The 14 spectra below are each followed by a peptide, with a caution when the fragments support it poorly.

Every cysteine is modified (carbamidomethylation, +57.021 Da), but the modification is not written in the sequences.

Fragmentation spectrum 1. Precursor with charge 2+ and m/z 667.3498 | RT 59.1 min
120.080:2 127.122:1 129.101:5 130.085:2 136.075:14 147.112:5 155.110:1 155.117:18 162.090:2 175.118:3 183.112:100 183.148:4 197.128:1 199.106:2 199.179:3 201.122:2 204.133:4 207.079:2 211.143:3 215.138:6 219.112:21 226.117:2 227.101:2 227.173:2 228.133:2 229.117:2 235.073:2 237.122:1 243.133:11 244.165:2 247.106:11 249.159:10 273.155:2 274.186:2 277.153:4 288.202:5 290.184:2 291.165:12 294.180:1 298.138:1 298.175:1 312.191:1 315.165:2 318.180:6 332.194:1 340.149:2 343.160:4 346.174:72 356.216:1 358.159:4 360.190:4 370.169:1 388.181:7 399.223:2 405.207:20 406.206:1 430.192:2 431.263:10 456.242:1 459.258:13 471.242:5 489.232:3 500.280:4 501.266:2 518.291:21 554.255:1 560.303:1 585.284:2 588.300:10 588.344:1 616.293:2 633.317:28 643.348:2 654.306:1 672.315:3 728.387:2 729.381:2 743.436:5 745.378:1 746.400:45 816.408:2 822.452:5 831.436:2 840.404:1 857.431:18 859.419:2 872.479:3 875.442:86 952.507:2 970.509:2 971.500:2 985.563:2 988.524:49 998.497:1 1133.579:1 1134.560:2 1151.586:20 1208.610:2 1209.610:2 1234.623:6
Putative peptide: [+26.0157]-VGYIELDLNSGK
Confidence in the match: 90%
Cleavages seen: 11 of 11
Peak identities:
129.101,y1-H2O+
130.085,y1-NH3+
136.075,imm Y
147.112,y1+
155.117,a2+
183.112,b2+
201.122,int(LD-CO)
204.133,y2+
215.138,int(IE-CO)
228.133,int(LN)
229.117,int(LD)
243.133,int(IE)
249.159,int(YI-CO)
273.155,y3-H2O+
277.153,int(YI)
291.165,y3+
315.165,int(LNS)
318.180,a3+
340.149,int(ELD-H2O)
343.160,int(DLN)
346.174,b3+
356.216,int(IEL)
358.159,int(ELD)
388.181,y4-NH3+
405.207,y4+
430.192,int(DLNS)
431.263,a4+
456.242,int(LDLN)
459.258,b4+
471.242,int(IELD)
500.280,y5-H2O+
501.266,y5-NH3+
518.291,y5+
560.303,a5+
588.300,b5+
616.293,y6-NH3+
633.317,y6+
728.387,y7-H2O+
746.400,y7+
816.408,b7+
857.431,y8-H2O+
875.442,y8+
970.509,y9-H2O+
971.500,y9-NH3+
988.524,y9+
1133.579,y10-H2O+
1134.560,y10-NH3+
1151.586,y10+
1208.610,y11+
1209.610,y11+ iso1

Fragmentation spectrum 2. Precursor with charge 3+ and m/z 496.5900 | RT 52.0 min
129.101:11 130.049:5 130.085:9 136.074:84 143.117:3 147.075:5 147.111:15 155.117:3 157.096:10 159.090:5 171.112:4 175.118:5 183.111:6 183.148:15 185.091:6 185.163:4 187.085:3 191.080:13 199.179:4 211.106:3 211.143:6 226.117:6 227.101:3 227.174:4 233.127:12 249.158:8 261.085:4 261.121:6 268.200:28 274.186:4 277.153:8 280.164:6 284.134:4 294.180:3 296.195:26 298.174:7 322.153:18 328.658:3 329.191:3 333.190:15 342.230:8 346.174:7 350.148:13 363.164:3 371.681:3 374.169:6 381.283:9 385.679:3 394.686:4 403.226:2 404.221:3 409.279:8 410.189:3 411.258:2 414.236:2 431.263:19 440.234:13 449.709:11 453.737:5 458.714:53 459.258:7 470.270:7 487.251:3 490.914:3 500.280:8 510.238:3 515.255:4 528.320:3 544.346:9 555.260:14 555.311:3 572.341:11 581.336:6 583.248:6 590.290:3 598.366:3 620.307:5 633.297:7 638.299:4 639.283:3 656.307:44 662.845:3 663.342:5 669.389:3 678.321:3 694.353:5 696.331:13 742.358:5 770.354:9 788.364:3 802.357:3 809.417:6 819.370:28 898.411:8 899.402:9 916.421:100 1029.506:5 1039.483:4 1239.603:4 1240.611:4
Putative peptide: YLS[-18.0106]LLPYTDRHQ
Confidence in the match: 90%
Cleavages seen: 11 of 11
Peak identities:
130.049,y1-NH3+
136.074,imm Y
147.075,y1+
155.117,int(LS[-18.0106]-CO)
183.111,int(LS[-18.0106])
183.148,int(LP-CO)
199.179,int(LL-CO)
211.143,int(LP)
227.174,int(LL)
233.127,int(PY-CO)
249.158,a2+
261.121,int(PY)
277.153,b2+
284.134,y2+
296.195,int(LS[-18.0106]L)
328.658,y5++
346.174,b3+
409.279,int(LS[-18.0106]LL)
410.189,y6++
431.263,a4+
440.234,y3+
449.709,y7-H2O++
458.714,y7++
459.258,b4+
490.914,p-NH3+++
510.238,int(TDRH)
515.255,y8++
544.346,a5+
555.260,y4+
572.341,b5+
633.297,int(PYTDR)
638.299,y5-H2O+
639.283,y5-NH3+
656.307,y5+
662.845,y11++
669.389,b6+
770.354,int(PYTDRH)
819.370,y6+
898.411,y7-H2O+
899.402,y7-NH3+
916.421,y7+
1029.506,y8+

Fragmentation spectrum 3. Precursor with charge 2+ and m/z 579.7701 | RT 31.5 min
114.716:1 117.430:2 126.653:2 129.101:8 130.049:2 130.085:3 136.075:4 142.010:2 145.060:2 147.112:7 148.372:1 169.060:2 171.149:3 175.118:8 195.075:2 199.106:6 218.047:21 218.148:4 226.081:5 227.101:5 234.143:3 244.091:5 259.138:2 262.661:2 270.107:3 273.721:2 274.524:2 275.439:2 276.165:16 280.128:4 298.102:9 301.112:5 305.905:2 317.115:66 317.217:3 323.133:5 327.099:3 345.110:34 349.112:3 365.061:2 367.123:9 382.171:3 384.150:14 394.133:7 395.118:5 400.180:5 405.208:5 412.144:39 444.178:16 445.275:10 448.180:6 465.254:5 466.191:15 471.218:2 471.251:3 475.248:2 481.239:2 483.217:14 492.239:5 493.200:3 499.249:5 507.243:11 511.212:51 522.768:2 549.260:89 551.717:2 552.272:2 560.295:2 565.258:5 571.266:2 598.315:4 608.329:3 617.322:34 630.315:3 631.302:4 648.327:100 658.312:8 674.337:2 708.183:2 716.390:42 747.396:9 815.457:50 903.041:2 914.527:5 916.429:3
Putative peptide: [-18.0106]-EGENVVGSETR
Confidence in the match: 75%
Peak identities:
145.060,int(GS)
169.060,b2+
175.118,y1+
226.081,int(EN-H2O)
244.091,int(EN)
259.138,y2-NH3+
270.107,a3+
276.165,y2+
298.102,b3+
301.112,int(GEN)
384.150,a4+
394.133,b4-H2O+
395.118,b4-NH3+
400.180,int(GENV)
405.208,y3+
412.144,b4+
483.217,a5+
492.239,y4+
493.200,b5-H2O+
511.212,b5+
549.260,y5+
630.315,y6-H2O+
631.302,y6-NH3+
648.327,y6+
747.396,y7+

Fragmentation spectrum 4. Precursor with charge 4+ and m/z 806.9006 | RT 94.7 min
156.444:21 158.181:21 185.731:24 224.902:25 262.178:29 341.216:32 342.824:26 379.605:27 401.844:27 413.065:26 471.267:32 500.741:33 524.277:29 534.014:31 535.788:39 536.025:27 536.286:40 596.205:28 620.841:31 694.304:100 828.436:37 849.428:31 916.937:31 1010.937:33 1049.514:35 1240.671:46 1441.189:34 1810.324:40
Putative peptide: [+42.0106]-SITKDQIIEAVSAM[+15.9949]SVMDVVELISAMEEK
Confidence in the match: 15%
Other possibilities: [+42.0106]-SITKDQIIEAVSAMSVM[+15.9949]DVVELISAMEEK (confidence 15%)
The peaks do not settle the modification site.
Peak identities under the best match:
471.267,b8++
535.788,b9++
536.286,b9++ iso1
620.841,b11++
694.304,y6+
828.436,b7+
1049.514,y9+
1240.671,b11+

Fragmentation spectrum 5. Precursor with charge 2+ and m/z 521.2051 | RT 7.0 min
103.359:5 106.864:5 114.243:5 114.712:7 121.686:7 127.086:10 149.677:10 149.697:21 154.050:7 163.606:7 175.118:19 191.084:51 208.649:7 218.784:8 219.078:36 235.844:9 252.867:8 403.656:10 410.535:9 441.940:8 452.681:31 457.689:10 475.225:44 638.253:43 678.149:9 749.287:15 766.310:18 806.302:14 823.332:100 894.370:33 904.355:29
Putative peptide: M[+15.9949]AGQM[+31.9898]GNER
Confidence in the match: 90%
Cleavages seen: 6 of 8
Peak identities:
175.118,y1+
191.084,a2+
219.078,b2+
403.656,y7-NH3++
475.225,y4+
638.253,y5+
749.287,y6-NH3+
766.310,y6+
806.302,y7-NH3+
823.332,y7+
894.370,y8+

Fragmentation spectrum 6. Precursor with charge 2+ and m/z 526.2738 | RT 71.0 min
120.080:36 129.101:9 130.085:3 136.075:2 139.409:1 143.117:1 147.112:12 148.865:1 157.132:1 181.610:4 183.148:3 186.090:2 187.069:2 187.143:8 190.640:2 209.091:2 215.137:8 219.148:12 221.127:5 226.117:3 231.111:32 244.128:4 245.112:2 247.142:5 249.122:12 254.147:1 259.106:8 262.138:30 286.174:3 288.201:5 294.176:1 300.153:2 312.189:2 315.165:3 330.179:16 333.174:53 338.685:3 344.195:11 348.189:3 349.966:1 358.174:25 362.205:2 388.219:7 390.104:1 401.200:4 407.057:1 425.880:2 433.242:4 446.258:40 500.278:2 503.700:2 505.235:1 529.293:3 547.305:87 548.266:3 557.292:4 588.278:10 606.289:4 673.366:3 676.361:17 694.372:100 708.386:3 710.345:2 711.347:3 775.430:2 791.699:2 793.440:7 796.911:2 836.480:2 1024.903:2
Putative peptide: [-18.0106]-EFVFTIADK
Confidence in the match: 75%
Peak identities:
120.080,imm F
129.101,y1-H2O+
130.085,y1-NH3+
147.112,y1+
187.069,int(AD)
187.143,int(TI-CO)
215.137,int(TI)
219.148,int(FV-CO)
221.127,int(FT-CO)
231.111,a2+
244.128,y2-H2O+
245.112,y2-NH3+
247.142,int(FV)
249.122,int(FT)
259.106,b2+
262.138,y2+
286.174,int(TIA)
300.153,int(IAD)
315.165,y3-H2O+
330.179,a3+
333.174,y3+
338.685,y6-H2O++
344.195,int(FTI-H2O)
348.189,int(VFT)
358.174,b3+
362.205,int(FTI)
388.219,y7-H2O++
401.200,int(TIAD)
433.242,int(FTIA)
446.258,y4+
529.293,y5-H2O+
547.305,y5+
588.278,b5-H2O+
606.289,b5+
676.361,y6-H2O+
694.372,y6+
775.430,y7-H2O+
793.440,y7+

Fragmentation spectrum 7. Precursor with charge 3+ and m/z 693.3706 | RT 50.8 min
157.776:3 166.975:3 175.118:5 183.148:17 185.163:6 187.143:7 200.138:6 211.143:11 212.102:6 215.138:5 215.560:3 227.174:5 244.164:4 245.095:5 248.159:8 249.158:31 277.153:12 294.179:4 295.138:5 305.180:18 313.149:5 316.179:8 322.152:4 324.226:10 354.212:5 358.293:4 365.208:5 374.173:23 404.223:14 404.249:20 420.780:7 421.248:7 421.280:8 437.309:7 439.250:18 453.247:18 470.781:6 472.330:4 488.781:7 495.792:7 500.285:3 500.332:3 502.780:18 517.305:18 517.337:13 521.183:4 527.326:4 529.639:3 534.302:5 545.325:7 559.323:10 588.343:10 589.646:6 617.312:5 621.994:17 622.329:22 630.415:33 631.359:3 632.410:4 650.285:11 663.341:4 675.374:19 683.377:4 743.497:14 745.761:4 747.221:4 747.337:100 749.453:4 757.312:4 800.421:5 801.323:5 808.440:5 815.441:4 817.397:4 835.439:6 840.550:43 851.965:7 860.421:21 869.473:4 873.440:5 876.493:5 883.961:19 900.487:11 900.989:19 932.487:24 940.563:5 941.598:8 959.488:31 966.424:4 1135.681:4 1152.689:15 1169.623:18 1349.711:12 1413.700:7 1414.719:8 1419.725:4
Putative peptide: LTPPAGKPM[+15.9949]PIVIPSYN[-17.0265]GAR
Confidence in the match: 65%
Peak identities:
175.118,y1+
187.143,a2+
215.138,b2+
294.179,b3-H2O+
354.212,int(PAGK)
374.173,y7++
589.646,y17+++
621.994,y18+++
622.329,y18+++ iso1
650.285,y6+
747.337,y7+
835.439,y16++
851.965,y17-CH4SO++
860.421,y8+
883.961,y17++
900.487,y18-CH4SO++
900.989,y18-CH4SO++ iso1
932.487,y18++
959.488,y9+
1169.623,y11+
1349.711,y13-CH4SO+
1413.700,y13+

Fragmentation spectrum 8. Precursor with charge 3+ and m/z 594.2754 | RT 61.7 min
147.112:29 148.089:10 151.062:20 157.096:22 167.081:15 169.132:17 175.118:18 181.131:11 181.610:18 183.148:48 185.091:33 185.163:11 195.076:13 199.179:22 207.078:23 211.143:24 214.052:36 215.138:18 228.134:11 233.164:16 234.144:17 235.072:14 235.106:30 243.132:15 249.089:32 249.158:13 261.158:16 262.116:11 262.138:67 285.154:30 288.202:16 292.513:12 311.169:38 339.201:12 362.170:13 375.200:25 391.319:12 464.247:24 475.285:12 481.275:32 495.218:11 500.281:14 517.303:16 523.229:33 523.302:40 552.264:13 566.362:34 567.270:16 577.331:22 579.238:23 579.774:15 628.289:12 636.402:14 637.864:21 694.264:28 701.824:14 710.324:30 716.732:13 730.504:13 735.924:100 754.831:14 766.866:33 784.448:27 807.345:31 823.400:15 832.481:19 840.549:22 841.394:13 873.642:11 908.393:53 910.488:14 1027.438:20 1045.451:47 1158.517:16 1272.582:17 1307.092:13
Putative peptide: TM[+15.9949]LFNIHTLDW[+15.9949]DDK
Confidence in the match: 75%
Peak identities:
147.112,y1+
185.091,b2-CH4SO+
249.089,b2+
262.138,y2+
362.170,b3+
375.200,int(LFN)
523.229,y8++
579.238,y4+
579.774,y9++
694.264,y5+
710.324,y11++
766.866,y12++
807.345,y6+
908.393,y7+
1027.438,y8-H2O+
1045.451,y8+
1272.582,y10+

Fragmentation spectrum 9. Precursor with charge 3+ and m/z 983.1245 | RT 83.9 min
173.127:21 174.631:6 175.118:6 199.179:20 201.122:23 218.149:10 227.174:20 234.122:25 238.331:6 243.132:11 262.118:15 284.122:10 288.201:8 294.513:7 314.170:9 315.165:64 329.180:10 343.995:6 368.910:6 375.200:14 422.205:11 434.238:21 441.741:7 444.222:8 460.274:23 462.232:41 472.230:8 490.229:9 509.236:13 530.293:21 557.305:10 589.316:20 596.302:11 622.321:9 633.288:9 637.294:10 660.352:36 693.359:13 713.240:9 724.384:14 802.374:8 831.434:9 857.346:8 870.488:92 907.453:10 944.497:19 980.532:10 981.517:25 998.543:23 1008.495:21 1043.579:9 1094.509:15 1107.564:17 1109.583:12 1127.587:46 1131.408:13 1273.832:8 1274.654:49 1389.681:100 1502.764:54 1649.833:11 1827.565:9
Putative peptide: ENGPACVENCPADALQLVTDVALSGM[+15.9949]AK picked at isotope +1
Confidence in the match: 90%
Cleavages seen: 10 of 27
Peak identities:
201.122,y2-NH3+
218.149,y2+
422.205,y4+
509.236,y5+
622.321,y6+
693.359,y7+
857.346,b8+
907.453,y9+
944.497,y10-CH4SO+
1008.495,y10+
1107.564,y11+
1131.408,b10+

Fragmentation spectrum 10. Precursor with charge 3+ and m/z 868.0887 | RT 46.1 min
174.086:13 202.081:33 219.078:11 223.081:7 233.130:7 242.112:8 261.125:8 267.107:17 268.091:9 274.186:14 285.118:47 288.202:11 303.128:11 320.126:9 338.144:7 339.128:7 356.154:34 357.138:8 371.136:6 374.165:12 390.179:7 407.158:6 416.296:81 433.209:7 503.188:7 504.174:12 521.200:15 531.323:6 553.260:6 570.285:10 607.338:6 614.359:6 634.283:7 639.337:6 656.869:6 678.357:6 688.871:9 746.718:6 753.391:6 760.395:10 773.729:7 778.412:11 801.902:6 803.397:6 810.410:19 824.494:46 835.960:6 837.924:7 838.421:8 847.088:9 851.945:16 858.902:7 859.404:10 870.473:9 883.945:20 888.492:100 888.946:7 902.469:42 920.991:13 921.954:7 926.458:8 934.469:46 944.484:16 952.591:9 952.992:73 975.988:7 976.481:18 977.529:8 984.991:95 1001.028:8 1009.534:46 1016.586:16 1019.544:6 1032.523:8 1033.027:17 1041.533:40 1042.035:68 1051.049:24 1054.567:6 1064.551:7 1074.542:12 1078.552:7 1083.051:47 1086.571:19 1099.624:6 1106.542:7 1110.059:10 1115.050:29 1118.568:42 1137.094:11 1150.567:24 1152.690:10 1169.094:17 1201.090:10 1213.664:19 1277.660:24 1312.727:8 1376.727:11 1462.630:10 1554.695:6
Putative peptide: NSTAM[+15.9949]LTTFNEVNM[+31.9898]KPIMDLRK
Confidence in the match: 50%
Other possibilities: NSTAM[+15.9949]LTTFNEVNMKPIM[+31.9898]DLRK (confidence 40%)
The peaks do not settle the modification site.
Peak identities under the best match:
174.086,a2+
202.081,b2+
219.078,int(AM[+15.9949])
233.130,int(M[+15.9949]L-CO)
261.125,int(M[+15.9949]L)
285.118,b3-H2O+
303.128,b3+
320.126,int(TAM[+15.9949])
356.154,b4-H2O+
357.138,b4-NH3+
374.165,b4+
407.158,int(STAM[+15.9949])
416.296,y3+
433.209,int(TAM[+15.9949]L)
503.188,b5-H2O+
504.174,b5-NH3+
521.200,b5+
531.323,y4+
570.285,b6-CH4SO+
634.283,b6+
639.337,y10++
688.871,y11++
753.391,y12++
801.902,y13-NH3++
810.410,y13++
883.945,y14++
934.469,y15++
975.988,y16-H2O++
976.481,y16-NH3++
984.991,y16++
1032.523,y17-H2O++
1033.027,y17-NH3++
1041.533,y17++
1042.035,y17++ iso1
1083.051,y18-CH4SO++
1106.542,y18-NH3++
1115.050,y18++
1118.568,y19-CH4SO++
1150.567,y19++
1169.094,y20-CH4SO++
1201.090,y20++
1277.660,y10+
1376.727,y11+

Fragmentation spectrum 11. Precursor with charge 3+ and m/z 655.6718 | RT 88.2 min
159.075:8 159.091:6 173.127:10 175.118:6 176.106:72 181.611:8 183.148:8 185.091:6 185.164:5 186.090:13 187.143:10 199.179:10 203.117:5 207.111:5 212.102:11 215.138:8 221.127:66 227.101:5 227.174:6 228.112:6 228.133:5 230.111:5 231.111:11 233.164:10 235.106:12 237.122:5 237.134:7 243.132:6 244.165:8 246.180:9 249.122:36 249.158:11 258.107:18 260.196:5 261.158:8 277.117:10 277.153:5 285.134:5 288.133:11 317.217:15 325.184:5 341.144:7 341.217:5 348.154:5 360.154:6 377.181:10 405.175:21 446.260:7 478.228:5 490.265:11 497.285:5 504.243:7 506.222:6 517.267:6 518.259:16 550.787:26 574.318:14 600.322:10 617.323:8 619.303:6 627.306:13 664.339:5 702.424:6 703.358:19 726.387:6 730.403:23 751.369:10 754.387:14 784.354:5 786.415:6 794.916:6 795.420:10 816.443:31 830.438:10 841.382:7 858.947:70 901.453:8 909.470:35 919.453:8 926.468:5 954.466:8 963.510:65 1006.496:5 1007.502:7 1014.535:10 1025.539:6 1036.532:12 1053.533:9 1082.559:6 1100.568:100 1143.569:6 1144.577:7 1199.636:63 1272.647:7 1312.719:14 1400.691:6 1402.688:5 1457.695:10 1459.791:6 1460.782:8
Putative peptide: FTGAEFIVHFLEQQ[+0.9840]GIK
Confidence in the match: 95%
Other possibilities: FTGAEFIVHFLEQ[+0.9840]QGIK (confidence 5%)
The peaks do not settle the modification site.
Cleavages seen: 15 of 16
Peak identities under the best match:
159.075,int(TG)
212.102,int(TGA-H2O)
215.138,int(LE-CO)
221.127,a2+
230.111,int(TGA)
231.111,b2-H2O+
233.164,int(FI-CO)
237.134,int(VH)
243.132,int(LE)
249.122,b2+
258.107,int(EQ)
260.196,y2+
261.158,int(FI)
277.117,int(EF)
285.134,int(HF)
288.133,b3-H2O+
317.217,y3+
348.154,int(AEF)
377.181,b4+
405.175,int(GAEF)
446.260,y4+
478.228,a5+
497.285,int(FIVH)
506.222,b5+
518.259,int(FLEQ)
550.787,y9++
574.318,y5+
600.322,y10++
703.358,y6+
730.403,y12++
751.369,b13-H2O++
794.916,y13++
795.420,y13++ iso1
816.443,y7+
830.438,y14++
858.947,y15++
909.470,y16++
963.510,y8+
1082.559,y9-H2O+
1100.568,y9+
1199.636,y10+
1312.719,y11+
1459.791,y12+
1460.782,y12+ iso1

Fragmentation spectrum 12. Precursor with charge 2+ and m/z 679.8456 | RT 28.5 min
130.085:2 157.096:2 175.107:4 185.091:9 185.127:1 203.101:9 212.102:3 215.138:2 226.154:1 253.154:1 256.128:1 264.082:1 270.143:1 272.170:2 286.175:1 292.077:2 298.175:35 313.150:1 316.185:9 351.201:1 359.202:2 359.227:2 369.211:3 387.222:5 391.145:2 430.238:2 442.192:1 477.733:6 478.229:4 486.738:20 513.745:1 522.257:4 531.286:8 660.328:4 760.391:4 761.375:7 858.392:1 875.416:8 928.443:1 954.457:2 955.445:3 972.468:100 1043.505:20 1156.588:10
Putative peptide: TTLAPNTQ[+0.9840]TASPR
Confidence in the match: 98%
Cleavages seen: 10 of 12
Peak identities:
175.107,a2+
185.091,b2-H2O+
185.127,int(LA)
203.101,b2+
212.102,int(PN)
215.138,int(TL)
256.128,int(ASP)
272.170,y2+
286.175,int(TLA)
298.175,b3-H2O+
313.150,int(PNT)
316.185,b3+
359.202,y3+
359.227,a4+
369.211,b4-H2O+
387.222,b4+
430.238,y4+
442.192,int(PNTQ[+0.9840])
477.733,y9-H2O++
478.229,y9-NH3++
486.738,y9++
513.745,y10-NH3++
522.257,y10++
531.286,y5+
660.328,y6+
761.375,y7+
858.392,y8-NH3+
875.416,y8+
954.457,y9-H2O+
955.445,y9-NH3+
972.468,y9+
1043.505,y10+
1156.588,y11+

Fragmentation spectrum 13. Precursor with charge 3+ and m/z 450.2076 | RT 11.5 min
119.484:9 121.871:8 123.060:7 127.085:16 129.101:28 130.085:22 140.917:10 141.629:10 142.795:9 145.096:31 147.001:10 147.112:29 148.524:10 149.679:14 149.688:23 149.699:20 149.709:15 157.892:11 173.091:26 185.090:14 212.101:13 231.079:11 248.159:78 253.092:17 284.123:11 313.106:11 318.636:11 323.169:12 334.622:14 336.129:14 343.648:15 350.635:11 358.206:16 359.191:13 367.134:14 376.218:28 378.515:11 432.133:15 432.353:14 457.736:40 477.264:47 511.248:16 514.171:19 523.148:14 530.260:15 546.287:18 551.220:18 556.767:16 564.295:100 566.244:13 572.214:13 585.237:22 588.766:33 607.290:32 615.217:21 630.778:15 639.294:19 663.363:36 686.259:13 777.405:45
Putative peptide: ATM[+15.9949]DHNVSTQTK
Confidence in the match: 99%
Cleavages seen: 10 of 11
Peak identities:
129.101,y1-H2O+
130.085,y1-NH3+
145.096,a2+
147.112,y1+
173.091,b2+
248.159,y2+
253.092,int(DH)
334.622,b6-H2O++
358.206,y3-H2O+
359.191,y3-NH3+
367.134,int(DHN)
376.218,y3+
457.736,y8++
477.264,y4+
514.171,int(M[+15.9949]DHN)
546.287,y5-H2O+
556.767,y10-CH4SO++
564.295,y5+
572.214,b5+
588.766,y10++
607.290,y11-CH4SO++
630.778,y11-NH3++
639.294,y11++
663.363,y6+
686.259,b6+
777.405,y7+

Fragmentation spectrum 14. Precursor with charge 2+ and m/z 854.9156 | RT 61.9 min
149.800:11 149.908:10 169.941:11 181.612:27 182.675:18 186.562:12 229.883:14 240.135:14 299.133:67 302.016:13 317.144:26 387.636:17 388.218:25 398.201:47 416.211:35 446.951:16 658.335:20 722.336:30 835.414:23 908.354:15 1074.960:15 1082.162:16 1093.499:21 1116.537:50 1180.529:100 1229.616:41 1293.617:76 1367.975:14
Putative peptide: TGGTVISEEIGM[+15.9949]ELEK
Confidence in the match: 90%
Cleavages seen: 6 of 15
Peak identities:
299.133,b4-H2O+
317.144,b4+
388.218,a5+
398.201,b5-H2O+
416.211,b5+
658.335,y6-CH4SO+
722.336,y6+
835.414,y7+
1093.499,y9+
1116.537,y10-CH4SO+
1180.529,y10+
1229.616,y11-CH4SO+
1293.617,y11+

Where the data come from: Proteolysis: trypsin. Instrument = Orbitrap Fusion Lumos; fragmentation = HCD.